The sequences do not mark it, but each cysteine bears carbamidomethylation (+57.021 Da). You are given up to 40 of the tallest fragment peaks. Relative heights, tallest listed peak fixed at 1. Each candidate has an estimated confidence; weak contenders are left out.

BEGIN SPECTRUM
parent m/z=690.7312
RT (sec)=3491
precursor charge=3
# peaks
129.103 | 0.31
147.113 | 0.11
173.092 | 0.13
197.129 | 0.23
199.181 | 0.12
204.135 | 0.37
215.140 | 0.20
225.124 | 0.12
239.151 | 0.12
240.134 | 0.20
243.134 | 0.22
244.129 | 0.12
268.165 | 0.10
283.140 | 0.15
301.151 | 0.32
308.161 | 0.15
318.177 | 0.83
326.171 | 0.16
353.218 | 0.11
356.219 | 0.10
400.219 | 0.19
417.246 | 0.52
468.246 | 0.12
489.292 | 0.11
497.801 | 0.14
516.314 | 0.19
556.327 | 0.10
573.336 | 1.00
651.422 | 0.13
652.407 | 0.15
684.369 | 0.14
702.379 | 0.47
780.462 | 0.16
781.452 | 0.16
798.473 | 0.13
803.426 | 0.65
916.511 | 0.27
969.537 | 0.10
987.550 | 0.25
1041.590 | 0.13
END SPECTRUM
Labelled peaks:
m/z 129.10: y(1)-H2O
m/z 147.11: y(1)
m/z 173.09: TA internal
m/z 197.13: LT-H2O internal
m/z 204.14: y(2)
m/z 215.14: LT internal
m/z 225.12: LE-H2O internal
m/z 239.15: b(2)-H2O
m/z 240.13: b(2)-NH3
m/z 243.13: LE internal
m/z 244.13: TAA internal
m/z 301.15: y(3)-NH3
m/z 318.18: y(3)
m/z 356.22: LLE internal
m/z 400.22: y(4)-NH3
m/z 417.25: y(4)
m/z 497.80: b(9)-H2O++
m/z 516.31: y(5)
m/z 573.34: y(6)
m/z 651.42: b(6)-H2O
m/z 652.41: b(6)-NH3
m/z 684.37: y(7)-H2O
m/z 702.38: y(7)
m/z 780.46: b(7)-H2O
m/z 781.45: b(7)-NH3
m/z 798.47: b(7)
m/z 803.43: y(8)
m/z 916.51: y(9)
m/z 969.54: y(10)-H2O
m/z 987.55: y(10)
Possible peptides:
1. QKSVLLELTAALTEGVVNGK (near certain, 99%)
Elemental formula: C91H160N24O30
Calculated monoisotopic mass: 2069.1732 Da
Precursor error: -0.7 ppm
Cleavages seen: 11 of 19
From protein: GTPase Era, mitochondrial (ERAL1, O75616)
Organism: Homo sapiens
Stretches of unproven order: Q1-E7, L8-A10

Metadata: The sample comes from Homo sapiens. Digestion of the proteins employed trypsin. The fragmentation method was HCD.